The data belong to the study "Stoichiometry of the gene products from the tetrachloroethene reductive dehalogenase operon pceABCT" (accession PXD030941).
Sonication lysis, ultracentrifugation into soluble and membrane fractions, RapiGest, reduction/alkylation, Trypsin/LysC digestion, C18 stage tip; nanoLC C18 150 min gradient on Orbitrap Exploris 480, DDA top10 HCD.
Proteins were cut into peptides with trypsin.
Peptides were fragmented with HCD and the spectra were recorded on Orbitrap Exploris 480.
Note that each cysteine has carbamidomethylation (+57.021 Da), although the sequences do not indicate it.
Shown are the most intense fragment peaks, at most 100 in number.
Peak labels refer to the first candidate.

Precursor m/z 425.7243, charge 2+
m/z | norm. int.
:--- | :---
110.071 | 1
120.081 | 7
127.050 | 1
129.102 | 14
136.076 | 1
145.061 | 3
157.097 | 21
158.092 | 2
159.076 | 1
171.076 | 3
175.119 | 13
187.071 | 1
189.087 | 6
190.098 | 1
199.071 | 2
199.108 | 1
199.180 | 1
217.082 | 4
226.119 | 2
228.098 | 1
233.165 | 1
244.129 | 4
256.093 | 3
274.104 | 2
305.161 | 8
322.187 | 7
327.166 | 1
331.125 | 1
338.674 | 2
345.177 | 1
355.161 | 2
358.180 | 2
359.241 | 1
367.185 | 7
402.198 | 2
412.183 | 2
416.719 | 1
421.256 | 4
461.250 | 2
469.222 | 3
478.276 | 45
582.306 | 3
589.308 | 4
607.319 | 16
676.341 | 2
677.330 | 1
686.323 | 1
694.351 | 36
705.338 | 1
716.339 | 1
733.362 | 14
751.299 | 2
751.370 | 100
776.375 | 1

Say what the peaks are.
120.081 immonium F
127.050 internal GS-H2O
129.102 a2+
145.061 internal GS
157.097 b2+
158.092 y1-NH3+
159.076 internal EG-CO
175.119 y1+
187.071 internal EG
189.087 internal SE-CO
199.071 internal SE-H2O
217.082 internal SE
226.119 b3-H2O+
244.129 b3+
256.093 internal GSE-H2O
274.104 internal GSE
305.161 y2-NH3+
322.187 y2+
331.125 internal GSEG
338.674 y6-H2O++
355.161 b4-H2O+
367.185 y7-H2O++
412.183 b5-H2O+
416.719 prec-H2O++
421.256 y3+
461.250 y4-NH3+
478.276 y4+
589.308 y5-H2O+
607.319 y5+
677.330 y6-NH3+
694.351 y6+
733.362 y7-H2O+
751.370 y7+

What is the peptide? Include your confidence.
#1 VGSEGVFR [0.99]

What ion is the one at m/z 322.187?
What appears at m/z 322.187 is y2+, namely the last 2 residues (FR), charge 1+.

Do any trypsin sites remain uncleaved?
None were missed.

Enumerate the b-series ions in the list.
b2 and b3.

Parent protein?
PceT protein (pceT, Q6EXA6), residues 80 to 87; it is shared, with other genes numbering 2.